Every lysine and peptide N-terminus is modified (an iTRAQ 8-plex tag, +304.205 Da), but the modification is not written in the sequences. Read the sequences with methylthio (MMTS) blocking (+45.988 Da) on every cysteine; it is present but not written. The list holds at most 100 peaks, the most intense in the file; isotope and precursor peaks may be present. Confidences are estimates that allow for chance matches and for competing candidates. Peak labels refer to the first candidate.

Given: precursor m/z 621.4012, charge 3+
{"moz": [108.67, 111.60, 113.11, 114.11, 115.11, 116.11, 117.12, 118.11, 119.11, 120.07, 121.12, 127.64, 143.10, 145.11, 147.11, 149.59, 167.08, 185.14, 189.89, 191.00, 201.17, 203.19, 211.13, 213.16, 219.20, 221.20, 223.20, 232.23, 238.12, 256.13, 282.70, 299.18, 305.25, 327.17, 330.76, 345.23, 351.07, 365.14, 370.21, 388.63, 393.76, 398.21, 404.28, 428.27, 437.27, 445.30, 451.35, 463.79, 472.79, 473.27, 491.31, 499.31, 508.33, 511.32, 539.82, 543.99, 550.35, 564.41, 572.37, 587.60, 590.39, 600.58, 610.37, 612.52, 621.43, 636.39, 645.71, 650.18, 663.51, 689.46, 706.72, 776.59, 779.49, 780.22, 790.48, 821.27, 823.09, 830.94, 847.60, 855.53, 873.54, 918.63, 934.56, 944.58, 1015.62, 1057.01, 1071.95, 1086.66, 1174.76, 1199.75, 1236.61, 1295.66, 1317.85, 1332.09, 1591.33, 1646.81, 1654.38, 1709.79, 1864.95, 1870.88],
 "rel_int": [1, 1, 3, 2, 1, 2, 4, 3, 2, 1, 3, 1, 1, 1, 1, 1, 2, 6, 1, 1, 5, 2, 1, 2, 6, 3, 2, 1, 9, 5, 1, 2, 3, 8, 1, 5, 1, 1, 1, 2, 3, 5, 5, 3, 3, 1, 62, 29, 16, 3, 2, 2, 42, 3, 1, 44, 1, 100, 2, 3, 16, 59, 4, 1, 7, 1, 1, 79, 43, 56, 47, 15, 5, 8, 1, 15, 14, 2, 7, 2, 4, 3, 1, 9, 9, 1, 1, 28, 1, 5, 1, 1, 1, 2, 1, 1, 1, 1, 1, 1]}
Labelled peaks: 451.35: y1+ +K, 564.41: y2+ +I, 663.51: y3+ +V, 776.59: y4+ +L, 847.60: y5+ +A, 918.63: y6+ +A, 587.60: y9++ +PSA, 404.28: b1+ +V, 491.31: b2+ +S, 590.39: b3+ +V, 689.46: b4+ +V, 345.23: b4++, 393.76: b5++ +P, 873.54: b6+ +S, 437.27: b6++, 944.58: b7+ +A, 472.79: b7++, 1015.62: b8+ +A, 508.33: b8++, 1086.66: b9+ +A, 543.99: b9++, 1199.75: b10+ +L, 600.58: b10++, 650.18: b11++ +V, 706.72: b12++ +I, 572.37: b3-H2O+, 855.53: b6-H2O+, 428.27: b6-H2O++, 463.79: b7-H2O++, 499.31: b8-H2O++
Peptide matches:
- VSVVPSAAALVIK | confident
Mods: only the fixed ones
Theoretical neutral mass: 1861.1862 Da
Precursor error: -2.4 ppm
Neutral mass: 1861.182 Da
Stretches of unproven order: none

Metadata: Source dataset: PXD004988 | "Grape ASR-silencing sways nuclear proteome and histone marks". Sample source (organism): Vitis vinifera. Recorded for this sample: strain: 41B embryogenic cell line; material: nuclei of embryogenic suspension cells; medium: half-strength MS medium with glycerol, maltose and naphthoxyacetic acid; extract: NaCl fraction (nucleosolic proteins); itraq mix: wild type (4 channels) and VvMSA-RNAi (4 channels). Peptides were produced with trypsin as the protease. What were the spectra measured on? LTQ Orbitrap Velos. Expect fragment mass errors of up to 0.5 m/z.